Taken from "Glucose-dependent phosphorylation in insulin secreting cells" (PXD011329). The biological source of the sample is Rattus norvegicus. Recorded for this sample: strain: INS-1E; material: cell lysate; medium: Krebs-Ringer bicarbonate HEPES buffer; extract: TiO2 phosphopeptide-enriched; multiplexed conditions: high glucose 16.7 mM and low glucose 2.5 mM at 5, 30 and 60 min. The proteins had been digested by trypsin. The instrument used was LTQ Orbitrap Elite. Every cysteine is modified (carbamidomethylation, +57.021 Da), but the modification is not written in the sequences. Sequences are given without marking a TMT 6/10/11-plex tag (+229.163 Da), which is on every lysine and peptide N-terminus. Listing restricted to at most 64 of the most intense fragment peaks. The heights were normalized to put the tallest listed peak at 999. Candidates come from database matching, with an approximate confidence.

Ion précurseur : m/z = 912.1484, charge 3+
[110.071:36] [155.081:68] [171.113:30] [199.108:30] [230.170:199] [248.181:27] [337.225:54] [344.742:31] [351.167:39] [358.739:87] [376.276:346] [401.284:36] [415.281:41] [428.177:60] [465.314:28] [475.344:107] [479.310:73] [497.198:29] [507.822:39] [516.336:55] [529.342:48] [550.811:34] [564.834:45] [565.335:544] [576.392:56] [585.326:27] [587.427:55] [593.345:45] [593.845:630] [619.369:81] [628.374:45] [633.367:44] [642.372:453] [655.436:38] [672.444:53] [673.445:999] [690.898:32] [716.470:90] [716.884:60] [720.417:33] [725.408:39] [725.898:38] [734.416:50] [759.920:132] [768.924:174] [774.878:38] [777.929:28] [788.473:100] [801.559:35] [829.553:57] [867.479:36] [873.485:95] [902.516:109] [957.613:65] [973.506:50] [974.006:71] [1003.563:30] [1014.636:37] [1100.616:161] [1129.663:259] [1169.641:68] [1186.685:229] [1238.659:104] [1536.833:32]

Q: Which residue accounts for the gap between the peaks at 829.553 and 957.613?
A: Observed difference: 128.060. Matching residue: glutamine (Q). Residue mass: 128.059.

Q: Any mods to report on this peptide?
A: Yes, the peptide carries phosphorylation on S11.

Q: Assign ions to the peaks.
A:
* 155.081 = int GP
* 171.113 = int PT-CO
* 199.108 = int PT
* 230.170 = whole tag
* 337.225 = y4++
* 358.739 = b2++
* 376.276 = y1
* 415.281 = b3++
* 428.177 = int PTND
* 475.344 = y2
* 479.310 = b4++
* 507.822 = b5++
* 550.811 = y8++
* 565.335 = b6++
* 576.392 = y3
* 585.326 = b7-NH3++
* 587.427 = b1
* 593.845 = b7++
* 633.367 = b8-H2O++
* 642.372 = b8++
* 655.436 = y4-H2O
* 673.445 = y4
* 690.898 = b9++
* 716.470 = b2
* 725.408 = b10-H2O++
* 725.898 = b10-NH3++
* 734.416 = b10++
* 768.924 = b11-H3PO4++
* 774.878 = y12++
* 788.473 = y5
* 801.559 = a3
* 829.553 = b3
* 902.516 = y6
* 957.613 = b4
* 1003.563 = y7
* 1014.636 = b5
* 1100.616 = y8
* 1129.663 = b6
* 1186.685 = b7
* 1536.833 = b11-H3PO4

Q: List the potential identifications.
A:
1. KEIQGDGPPSS[Phospho]PTNDPTVK	probable

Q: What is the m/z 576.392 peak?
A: You are looking at y3 at m/z 576.392, which corresponds to the last 3 residues (TVK), charge 1+.